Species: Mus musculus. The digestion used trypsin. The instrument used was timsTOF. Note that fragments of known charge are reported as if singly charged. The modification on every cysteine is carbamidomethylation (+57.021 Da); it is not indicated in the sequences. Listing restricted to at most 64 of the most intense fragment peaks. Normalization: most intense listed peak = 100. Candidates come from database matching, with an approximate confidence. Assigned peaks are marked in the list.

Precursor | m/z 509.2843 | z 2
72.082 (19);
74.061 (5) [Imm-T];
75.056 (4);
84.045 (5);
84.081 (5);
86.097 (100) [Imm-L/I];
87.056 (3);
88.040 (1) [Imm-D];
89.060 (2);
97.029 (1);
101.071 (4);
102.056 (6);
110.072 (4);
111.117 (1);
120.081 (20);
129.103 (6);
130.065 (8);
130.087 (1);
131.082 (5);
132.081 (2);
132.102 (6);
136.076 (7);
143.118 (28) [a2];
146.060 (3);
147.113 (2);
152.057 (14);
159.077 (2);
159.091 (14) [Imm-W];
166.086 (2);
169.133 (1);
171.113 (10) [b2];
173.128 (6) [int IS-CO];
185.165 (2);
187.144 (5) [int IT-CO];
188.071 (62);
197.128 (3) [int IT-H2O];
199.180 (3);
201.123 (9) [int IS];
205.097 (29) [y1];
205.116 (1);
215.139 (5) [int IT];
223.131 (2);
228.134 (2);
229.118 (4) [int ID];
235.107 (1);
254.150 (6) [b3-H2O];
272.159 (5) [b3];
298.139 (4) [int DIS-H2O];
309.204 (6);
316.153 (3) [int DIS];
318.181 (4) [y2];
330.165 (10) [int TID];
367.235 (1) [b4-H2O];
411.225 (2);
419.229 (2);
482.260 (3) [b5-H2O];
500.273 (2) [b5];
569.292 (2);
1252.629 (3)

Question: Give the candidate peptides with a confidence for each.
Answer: GITIDISLW (prob. 0.98)

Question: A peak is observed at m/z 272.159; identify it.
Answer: The signal at m/z 272.159 corresponds to b3, namely the first 3 residues (GIT), charge 1+.

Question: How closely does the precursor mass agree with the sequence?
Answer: Compared with the calculated m/z (509.2844), the error amounts to -0.2 ppm.